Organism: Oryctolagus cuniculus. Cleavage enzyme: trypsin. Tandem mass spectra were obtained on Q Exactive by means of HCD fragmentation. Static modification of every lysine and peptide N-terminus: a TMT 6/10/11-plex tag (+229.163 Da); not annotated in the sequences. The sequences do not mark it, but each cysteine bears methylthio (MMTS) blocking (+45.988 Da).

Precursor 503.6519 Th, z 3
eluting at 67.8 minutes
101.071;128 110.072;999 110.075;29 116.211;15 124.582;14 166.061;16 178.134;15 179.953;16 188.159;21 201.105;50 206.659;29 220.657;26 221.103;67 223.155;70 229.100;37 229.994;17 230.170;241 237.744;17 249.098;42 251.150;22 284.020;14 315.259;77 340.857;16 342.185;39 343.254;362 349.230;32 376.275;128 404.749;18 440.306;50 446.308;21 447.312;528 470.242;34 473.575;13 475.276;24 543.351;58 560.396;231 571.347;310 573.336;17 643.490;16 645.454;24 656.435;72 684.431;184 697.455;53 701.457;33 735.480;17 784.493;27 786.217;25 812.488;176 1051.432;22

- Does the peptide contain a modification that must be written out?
  No, none to report.

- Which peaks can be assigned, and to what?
  376.28	y1
447.31	y2
560.40	y3
697.46	y4
349.23	y4++
343.25	b1
440.31	b2
571.35	b3
684.43	b4
812.49	b5
475.28	b6++
404.75	y5-NH3++
315.26	a1
543.35	a3
656.44	a4
784.49	a5
201.11	internal PM-CO
223.16	internal HI-CO
229.10	internal PM
251.15	internal HI
342.19	internal PML
470.24	internal PMLQ
101.07	imm. Q
110.07	imm. H
230.17	intact tag

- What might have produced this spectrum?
  * LPMLQHIAK (99%)

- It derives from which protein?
  Myosin light chain 3 (MYL3, A0A5F9C659), residues 184 to 192.

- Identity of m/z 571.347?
  The annotation at m/z 571.347 is b3, which stands for the first 3 residues (LPM), charge 1+.

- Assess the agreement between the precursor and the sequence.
  Calc. m/z 503.6511, error +1.6 ppm.

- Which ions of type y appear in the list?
  y1, y2, y3 and y4.